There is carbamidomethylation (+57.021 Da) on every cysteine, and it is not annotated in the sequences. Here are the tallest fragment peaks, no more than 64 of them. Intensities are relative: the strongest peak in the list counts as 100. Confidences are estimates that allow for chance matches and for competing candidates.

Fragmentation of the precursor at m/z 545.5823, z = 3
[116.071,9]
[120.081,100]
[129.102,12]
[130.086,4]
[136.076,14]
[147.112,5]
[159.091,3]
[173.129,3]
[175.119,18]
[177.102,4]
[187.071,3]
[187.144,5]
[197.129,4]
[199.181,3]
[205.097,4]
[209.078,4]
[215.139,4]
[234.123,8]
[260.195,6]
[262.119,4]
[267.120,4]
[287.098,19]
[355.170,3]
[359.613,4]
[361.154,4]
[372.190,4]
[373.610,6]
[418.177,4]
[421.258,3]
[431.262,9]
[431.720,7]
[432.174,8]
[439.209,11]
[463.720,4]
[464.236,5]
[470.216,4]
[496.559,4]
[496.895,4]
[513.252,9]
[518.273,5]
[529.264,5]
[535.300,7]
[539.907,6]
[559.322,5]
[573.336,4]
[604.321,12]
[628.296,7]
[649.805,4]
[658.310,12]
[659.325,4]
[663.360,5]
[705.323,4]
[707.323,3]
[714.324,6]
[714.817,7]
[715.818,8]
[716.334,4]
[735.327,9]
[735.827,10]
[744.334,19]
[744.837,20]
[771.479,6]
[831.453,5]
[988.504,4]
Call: FGDMQEIIQNFVR plus a calcium ion in place of two protons (+37.947 Da), site not determined
Chance of being right: 0.90
Measured neutral mass: 1633.725 Da
Peak assignments:
mz,ion
120.081,immonium F
744.837,y12++ M+1
744.334,y12++
175.119,y1+
658.310,y10++
439.209,y10+++
735.827,y12-NH3++
735.327,y12-H2O++
715.818,y11++
234.123,int(NF-CO)
535.300,y4+
539.907,precursor-NH3+++
663.360,y5+
518.273,y4-NH3+
496.895,y12+++ M+1
496.559,y12+++
177.102,a2+
262.119,int(NF)
205.097,b2+
649.805,y10-NH3++
421.258,y3+

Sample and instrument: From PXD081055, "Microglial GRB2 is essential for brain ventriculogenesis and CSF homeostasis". Source organism: Mus musculus. The sample was digested using trypsin. Spectra were recorded on Q Exactive Plus using HCD fragmentation.